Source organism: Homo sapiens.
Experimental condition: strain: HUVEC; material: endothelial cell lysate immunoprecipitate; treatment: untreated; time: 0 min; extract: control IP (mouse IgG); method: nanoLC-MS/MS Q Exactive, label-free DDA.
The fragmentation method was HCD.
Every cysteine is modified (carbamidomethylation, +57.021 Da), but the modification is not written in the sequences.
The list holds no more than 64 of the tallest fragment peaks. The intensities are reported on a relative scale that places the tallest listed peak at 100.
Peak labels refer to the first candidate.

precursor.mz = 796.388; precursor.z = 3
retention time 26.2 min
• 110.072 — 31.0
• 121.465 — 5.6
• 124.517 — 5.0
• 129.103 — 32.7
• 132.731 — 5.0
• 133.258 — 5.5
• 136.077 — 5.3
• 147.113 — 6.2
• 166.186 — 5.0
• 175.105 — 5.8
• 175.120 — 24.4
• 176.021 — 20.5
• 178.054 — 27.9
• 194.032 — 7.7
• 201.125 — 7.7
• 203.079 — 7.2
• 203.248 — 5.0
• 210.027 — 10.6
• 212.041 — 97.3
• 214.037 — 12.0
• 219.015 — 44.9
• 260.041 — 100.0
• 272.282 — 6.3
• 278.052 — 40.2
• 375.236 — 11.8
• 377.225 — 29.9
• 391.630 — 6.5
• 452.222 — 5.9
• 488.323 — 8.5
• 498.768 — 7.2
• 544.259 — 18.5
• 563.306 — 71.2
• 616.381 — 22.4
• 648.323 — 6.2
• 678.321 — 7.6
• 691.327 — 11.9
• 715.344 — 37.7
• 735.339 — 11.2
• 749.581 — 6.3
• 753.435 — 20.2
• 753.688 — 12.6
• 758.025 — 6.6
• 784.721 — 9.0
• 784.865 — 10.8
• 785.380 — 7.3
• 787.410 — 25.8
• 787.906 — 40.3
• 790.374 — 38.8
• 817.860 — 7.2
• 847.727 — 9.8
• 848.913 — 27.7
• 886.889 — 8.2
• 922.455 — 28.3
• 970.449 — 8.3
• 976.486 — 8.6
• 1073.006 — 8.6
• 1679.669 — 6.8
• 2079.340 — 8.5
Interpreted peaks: y1 +R = 175.120, y3 +SL = 375.236, y4 +L = 488.323, y5 +Q = 616.381, y6 +H = 753.435, y6++ = 377.225, y8++ +NE = 498.768, y12++ = 735.339, y13++ +V = 784.865, y14++ +K = 848.913, y15++ +F = 922.455, y17+++ +YH = 715.344, y18+++ +D = 753.688, b4 = 544.259, b5 +F = 691.327, b13++ = 817.860, precursor-H2O+++ = 790.374, H immonium = 110.072, Y immonium = 136.077
Ranked matches:
- KDYHFKVDNDENEHQLSLR, confident
Mods: none; Formula: C103H155N31O35; Intensity explained: 34%; Species: Homo sapiens; Precursor neutral mass: 2386.142 Da; Residues the ladder does not order: Y3-H4, D8-E11, N12-E13, S17-L18